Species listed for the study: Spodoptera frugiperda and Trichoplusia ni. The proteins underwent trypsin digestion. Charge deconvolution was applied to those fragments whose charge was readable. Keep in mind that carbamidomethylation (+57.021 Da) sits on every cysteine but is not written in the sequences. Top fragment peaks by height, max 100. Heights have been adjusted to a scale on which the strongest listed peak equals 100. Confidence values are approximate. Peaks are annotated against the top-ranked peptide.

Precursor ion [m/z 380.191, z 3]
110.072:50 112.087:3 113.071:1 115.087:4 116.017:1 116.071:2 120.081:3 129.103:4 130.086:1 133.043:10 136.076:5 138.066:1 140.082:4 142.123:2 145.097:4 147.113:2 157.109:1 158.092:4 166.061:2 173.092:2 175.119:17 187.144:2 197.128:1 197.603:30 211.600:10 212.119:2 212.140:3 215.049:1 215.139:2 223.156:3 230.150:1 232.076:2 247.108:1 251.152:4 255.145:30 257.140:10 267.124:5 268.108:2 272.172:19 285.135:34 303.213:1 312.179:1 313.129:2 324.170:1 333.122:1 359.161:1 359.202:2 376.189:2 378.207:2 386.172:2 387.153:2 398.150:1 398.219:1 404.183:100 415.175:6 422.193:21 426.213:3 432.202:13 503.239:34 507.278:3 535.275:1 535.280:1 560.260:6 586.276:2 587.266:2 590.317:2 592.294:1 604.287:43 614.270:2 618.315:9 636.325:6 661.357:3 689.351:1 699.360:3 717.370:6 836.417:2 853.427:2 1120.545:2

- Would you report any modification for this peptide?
  No.

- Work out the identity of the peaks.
  404.183 b3-H2O | 110.072 immonium H | 604.287 y5 | 285.135 b2 | 503.239 y4 | 255.145 y2-NH3 | 422.193 b3 | 272.172 y2 | 175.119 y1 | 432.202 y3 | 211.600 b3(2+) | 133.043 immonium C(cam) | 257.140 a2 | 618.315 b5-H2O | 636.325 b5 | 415.175 y3-NH3 | 717.370 y6 | 267.124 b2-H2O | 158.092 y1-NH3 | 145.097 int TA-CO | 251.152 int HI | 120.081 immonium F | 699.360 y6-H2O | 112.087 immonium R-NH3 | 223.156 int HI-CO | 187.144 int IT-CO | 232.076 int AC | 586.276 y5-H2O | 173.092 int TA | 215.139 int IT | 836.417 y7-H2O | 587.266 y5-NH3 | 197.128 int IT-H2O | 398.219 int FHI | 535.280 b4 | 689.351 b6-H2O | 157.109 y1-H2O | 333.122 int TAC

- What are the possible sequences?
  HFHITACPR (very high)

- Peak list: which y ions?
  y1, y2, y3, y4, y5 and y6.

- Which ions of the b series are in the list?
  b2, b3, b4 and b5.

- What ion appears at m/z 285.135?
  The peak at m/z 285.135 is assigned to b2, which represents the first 2 residues (HF), charge 1+.